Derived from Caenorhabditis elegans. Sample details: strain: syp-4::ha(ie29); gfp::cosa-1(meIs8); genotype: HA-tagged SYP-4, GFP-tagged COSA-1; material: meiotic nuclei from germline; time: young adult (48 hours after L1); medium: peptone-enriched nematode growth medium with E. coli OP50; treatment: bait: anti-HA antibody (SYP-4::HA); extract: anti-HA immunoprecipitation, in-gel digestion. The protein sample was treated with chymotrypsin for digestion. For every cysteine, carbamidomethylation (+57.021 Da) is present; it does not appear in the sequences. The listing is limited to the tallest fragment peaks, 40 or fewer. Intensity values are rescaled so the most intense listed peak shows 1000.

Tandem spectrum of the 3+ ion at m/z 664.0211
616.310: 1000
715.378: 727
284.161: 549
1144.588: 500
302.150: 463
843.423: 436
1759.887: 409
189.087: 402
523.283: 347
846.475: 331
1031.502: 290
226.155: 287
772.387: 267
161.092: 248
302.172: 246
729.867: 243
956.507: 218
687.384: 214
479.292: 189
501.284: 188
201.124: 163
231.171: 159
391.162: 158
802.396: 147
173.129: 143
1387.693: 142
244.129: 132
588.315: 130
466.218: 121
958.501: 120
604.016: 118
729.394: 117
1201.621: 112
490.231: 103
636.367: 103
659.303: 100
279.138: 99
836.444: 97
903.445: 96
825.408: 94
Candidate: TSIAGEDKTQIPKGAFDVL, 0.90
PTMs: none
Formula: C88H144N22O30
Share of listed intensity explained: 47%
Bond coverage: 7 of 18
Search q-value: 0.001
From protein: GrpE protein homolog, mitochondrial (C34C12.8, Q18421)
Measured neutral mass: 1989.041 Da
Peak annotations: 616.310: PKGAFD internal | 284.161: b(3)-H2O | 1144.588: b(11) | 1759.887: b(17) | 189.087: b(2) | 846.475: y(8) | 1031.502: b(10) | 161.092: a(2) | 302.172: b(3) | 501.284: PKGAF internal | 231.171: y(2) | 391.162: GAFD internal | 802.396: b(8) | 903.445: b(9)